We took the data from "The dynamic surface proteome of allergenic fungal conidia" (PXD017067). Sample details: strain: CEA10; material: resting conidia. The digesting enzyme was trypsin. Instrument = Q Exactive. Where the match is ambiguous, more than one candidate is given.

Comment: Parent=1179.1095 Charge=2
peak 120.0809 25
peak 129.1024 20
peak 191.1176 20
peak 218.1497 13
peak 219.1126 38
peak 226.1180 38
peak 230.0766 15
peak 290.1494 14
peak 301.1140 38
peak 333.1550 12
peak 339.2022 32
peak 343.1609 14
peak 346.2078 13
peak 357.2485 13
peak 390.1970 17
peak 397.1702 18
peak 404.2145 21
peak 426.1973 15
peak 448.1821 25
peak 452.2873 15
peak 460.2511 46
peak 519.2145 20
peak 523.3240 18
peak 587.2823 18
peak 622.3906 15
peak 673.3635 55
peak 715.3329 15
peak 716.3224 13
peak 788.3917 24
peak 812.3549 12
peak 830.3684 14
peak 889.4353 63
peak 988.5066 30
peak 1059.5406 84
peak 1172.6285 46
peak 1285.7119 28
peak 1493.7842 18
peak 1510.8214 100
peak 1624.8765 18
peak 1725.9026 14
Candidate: AFANDLTNPQLIAVTDNVNQAK
Probability correct: 0.50
Competing matches: AFANDLTNPQLLAVTDNVNQAK, probability 0.50
These differ only by I and L, which have the same mass.
Precursor neutral mass: 2356.204 Da
Assignments, taking the likeliest candidate:
peak 120.0809 25 F immonium
peak 129.1024 20 y1-H2O
peak 191.1176 20 a2
peak 218.1497 13 y2
peak 219.1126 38 b2
peak 226.1180 38 PQ internal
peak 230.0766 15 ND internal
peak 290.1494 14 b3
peak 301.1140 38 AND internal
peak 333.1550 12 FAN internal
peak 339.2022 32 PQL internal
peak 343.1609 14 NDL internal
peak 346.2078 13 y3
peak 357.2485 13 unassigned
peak 390.1970 17 unassigned
peak 397.1702 18 unassigned
peak 404.2145 21 unassigned
peak 426.1973 15 unassigned
peak 448.1821 25 FAND internal
peak 452.2873 15 PQLI internal
peak 460.2511 46 y4
peak 519.2145 20 b5
peak 523.3240 18 PQLIA internal
peak 587.2823 18 unassigned
peak 622.3906 15 PQLIAV internal
peak 673.3635 55 y6
peak 715.3329 15 b7-H2O
peak 716.3224 13 b7-NH3
peak 788.3917 24 y7
peak 812.3549 12 unassigned
peak 830.3684 14 b8-NH3
peak 889.4353 63 y8
peak 988.5066 30 y9
peak 1059.5406 84 y10
peak 1172.6285 46 y11
peak 1285.7119 28 y12
peak 1493.7842 18 y14-NH3
peak 1510.8214 100 y14
peak 1624.8765 18 y15
peak 1725.9026 14 y16